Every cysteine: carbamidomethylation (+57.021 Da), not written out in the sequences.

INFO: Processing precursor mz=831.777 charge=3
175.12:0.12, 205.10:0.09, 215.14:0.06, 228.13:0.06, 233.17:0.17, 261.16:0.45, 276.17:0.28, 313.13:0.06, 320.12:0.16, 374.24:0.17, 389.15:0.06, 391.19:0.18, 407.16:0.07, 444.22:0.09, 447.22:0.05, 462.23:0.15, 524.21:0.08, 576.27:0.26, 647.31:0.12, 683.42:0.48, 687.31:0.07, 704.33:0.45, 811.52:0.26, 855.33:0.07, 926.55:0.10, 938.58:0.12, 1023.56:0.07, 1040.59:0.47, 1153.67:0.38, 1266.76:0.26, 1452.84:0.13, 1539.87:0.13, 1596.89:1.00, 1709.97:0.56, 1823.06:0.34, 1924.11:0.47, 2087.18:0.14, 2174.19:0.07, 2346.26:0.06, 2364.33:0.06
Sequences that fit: {"FGDSYTLIGSWLINDKPAGIGIR": "99%"}
Modified residues: none; Chemical formula: C115H177N29O33; Monoisotopic mass: 2492.3064 Da; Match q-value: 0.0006; Source protein: Glutathionylspermidine synthase family protein (HWQ14_08580, A0A7H8UDW3); Protein positions: 344-366; Taxon: Enterobacter cloacae
Peak identities: 175.12 [y1] | 683.42 [y7] | 811.52 [y8] | 926.55 [y9] | 1040.59 [y10] | 1153.67 [y11] | 1266.76 [y12] | 1452.84 [y13] | 1539.87 [y14] | 1596.89 [y15] | 1709.97 [y16] | 1823.06 [y17] | 1924.11 [y18] | 2087.18 [y19] | 2174.19 [y20] | 2346.26 [y22] | 205.10 [b2] | 320.12 [b3] | 407.16 [b4] | 1023.56 [y10-NH3] | 389.15 [b4-H2O] | 215.14 [internal TL] | 228.13 [internal IN] | 444.22 [internal IGSW]

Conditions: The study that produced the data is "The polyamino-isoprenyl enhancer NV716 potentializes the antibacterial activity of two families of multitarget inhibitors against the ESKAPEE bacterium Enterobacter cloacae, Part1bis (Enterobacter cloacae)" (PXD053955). The origin of the sample is Enterobacter cloacae. Sample conditions: strain: ATCC 23355; material: cell lysate; extract: streptavidin enrichment of click-labelled proteins. Cleaved with trypsin. Data acquired on Q Exactive Plus. The software merged each recognised isotope cluster into one peak at charge 1.